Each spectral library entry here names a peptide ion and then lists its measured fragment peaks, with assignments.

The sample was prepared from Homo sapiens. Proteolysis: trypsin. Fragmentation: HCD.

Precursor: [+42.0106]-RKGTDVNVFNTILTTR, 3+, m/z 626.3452
120.08 55 immonium F
129.10 13
136.08 15
175.12 26 y1
186.12 9 internal KG
230.11 9
242.08 9
244.16 8
260.09 10
336.19 11
377.21 19 y3
384.70 9
398.70 34 b7-17(2+)
407.21 31 b7(2+)
442.75 53
446.27 13
448.23 17 b8-17(2+)
456.75 30 b8(2+)
476.18 14
480.74 13
490.30 59 y4
516.28 10
521.77 10 b9-17(2+)
530.28 10 b9(2+)
539.60 11
539.94 34
559.36 30
587.30 11 b10(2+)
589.36 12
590.29 25
599.28 15
600.31 12 b5
603.38 38 y5
604.96 38
610.63 11
610.96 67
611.61 8
613.63 9
613.96 14
619.63 54
619.96 96
620.62 14
628.81 9
637.82 12 b11(2+)
658.42 66
699.38 13 b6
704.43 41 y6
757.49 34
765.38 17
787.39 17
796.39 12 b7-17
800.47 18 y7-18
801.45 13
809.40 11
813.42 45 b7
818.47 100 y7
844.52 68
884.50 19 a8
912.49 25 b8
948.52 20 y8-17
965.54 88 y8
991.60 18
1059.56 18 b9
1064.61 9 y9
Certainty: confident

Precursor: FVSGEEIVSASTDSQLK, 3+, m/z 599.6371
101.07 8 immonium Q
102.06 19 immonium E
110.07 17
120.08 100 immonium F
127.09 37
129.10 38 y1-18
130.09 17 y1-17
131.08 22 internal SA-28
136.08 17
145.06 8 internal SG
147.11 44 y1
155.08 35
157.13 7
159.08 22 internal SA
169.10 9 internal VS-18
185.13 7
187.07 6 internal GE
187.11 6 internal VS
198.09 8 internal SQ-18
201.12 16
215.14 9
216.10 7 internal SQ
219.15 65 a2
227.18 6
228.13 7
244.16 7
245.11 31
247.14 19 b2
248.16 9
258.14 6 internal VSA
259.09 7 internal EE
260.20 8 y2
274.10 19 internal SGE
316.11 8 internal GEE
331.13 6
369.18 6
403.15 29 internal SGEE
443.77 6
475.29 25 y4
488.23 6
492.29 88
520.80 8
574.80 6
580.24 6
590.31 22 y5
615.30 8
649.28 34 b6
684.31 7
690.40 20
691.36 35 y6
730.39 7
759.44 6
762.37 35 b7
778.39 58 y7
813.35 20
814.37 6
849.43 28 y8
886.52 75
918.45 6 y9-18
936.46 57 y9
983.57 15
1035.53 18 y10
1040.59 7
1199.71 6
Certainty: confident

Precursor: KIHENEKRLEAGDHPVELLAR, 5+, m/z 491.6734
169.13 41 internal PV-28
171.08 6
175.12 18 y1
187.14 5
197.13 17 internal PV
197.16 10
202.60 5
227.10 8
229.13 5 y2-17
234.09 9
246.16 13 y2
251.15 12 internal IH
262.09 8
267.11 8 internal HE
307.14 8
315.11 7
326.17 9 internal PVE
359.24 18 y3
399.25 35 y7(2+)
403.96 6
404.20 15
441.22 6
452.99 7
453.24 7
461.22 44
463.56 6
472.32 28 y4
501.92 6
528.93 7
538.28 16
543.95 15
547.61 8
553.28 9 b14(3+)
554.04 15
554.29 15
568.66 6 y15(3+)
573.64 6
574.30 7
582.56 6
583.36 7 y5-18
601.37 100 y5
608.35 6
626.31 5
640.30 35
665.31 5
692.70 6 y18(3+)
694.84 15
696.85 8
700.44 42 y6
708.83 15
729.42 6
737.35 5
743.87 7
751.38 9 b6
752.38 20 b13-17(2+)
760.89 29 b13(2+)
765.38 5
770.42 6
797.49 31 y7
810.95 6
831.37 7
1013.50 6
1142.54 8
1279.60 6
Certainty: fairly confident